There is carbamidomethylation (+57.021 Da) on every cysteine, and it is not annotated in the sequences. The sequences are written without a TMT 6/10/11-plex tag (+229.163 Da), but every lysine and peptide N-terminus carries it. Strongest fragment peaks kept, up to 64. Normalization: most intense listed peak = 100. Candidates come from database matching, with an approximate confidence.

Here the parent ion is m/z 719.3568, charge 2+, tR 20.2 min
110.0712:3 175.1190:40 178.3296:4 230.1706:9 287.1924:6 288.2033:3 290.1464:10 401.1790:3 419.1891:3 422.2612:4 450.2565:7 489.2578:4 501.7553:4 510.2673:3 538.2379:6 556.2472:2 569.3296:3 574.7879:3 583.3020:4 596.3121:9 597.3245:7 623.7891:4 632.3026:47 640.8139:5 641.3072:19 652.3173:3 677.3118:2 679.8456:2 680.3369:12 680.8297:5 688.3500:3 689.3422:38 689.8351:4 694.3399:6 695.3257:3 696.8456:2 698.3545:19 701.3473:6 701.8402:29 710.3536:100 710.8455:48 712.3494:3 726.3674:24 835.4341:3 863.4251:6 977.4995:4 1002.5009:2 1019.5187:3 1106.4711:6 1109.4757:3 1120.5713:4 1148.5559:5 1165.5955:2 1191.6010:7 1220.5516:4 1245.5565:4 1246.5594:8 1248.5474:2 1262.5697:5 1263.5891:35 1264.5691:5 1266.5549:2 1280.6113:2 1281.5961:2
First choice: GYFEHREDR
How sure: high
Elemental formula: C60[13C]4H93N18[15N]O19 | Theoretical neutral mass: 1436.7000 Da | Precursor error: -0.6 ppm | Intensity explained: 63% | Backbone bonds with an ion: 8 of 8 | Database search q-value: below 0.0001 | Source protein: Heterogeneous nuclear ribonucleoprotein U-like protein 1 (HNRNPUL1, Q9BUJ2) | Position in protein: 182-190 | Observed mass: 1436.699 Da
Assigned peaks: 110.0712 imm. H | 175.1190 y(1) | 230.1706 tag ion | 287.1924 b(1) | 290.1464 y(2) | 401.1790 y(3)-H2O | 419.1891 y(3) | 422.2612 a(2) | 450.2565 b(2) | 501.7553 b(6)-NH3++ | 510.2673 b(6)++ | 538.2379 int HRED | 569.3296 a(3) | 574.7879 b(7)++ | 597.3245 b(3) | 623.7891 b(8)-NH3++ | 632.3026 b(8)++ | 694.3399 y(5)-H2O | 695.3257 y(5)-NH3 | 710.3536 prec-H2O++ | 710.8455 prec-NH3++ | 712.3494 y(5) | 726.3674 b(4) | 835.4341 a(5) | 863.4251 b(5) | 1002.5009 b(6)-NH3 | 1019.5187 b(6) | 1246.5594 b(8)-NH3 | 1263.5891 b(8)

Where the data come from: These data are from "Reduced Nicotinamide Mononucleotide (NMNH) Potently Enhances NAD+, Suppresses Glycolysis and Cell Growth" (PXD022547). The sample derives from Homo sapiens. The sample: material: cultured cells. Peptides were produced with trypsin as the protease. Tandem mass spectra were obtained on Orbitrap Fusion Lumos by means of HCD fragmentation.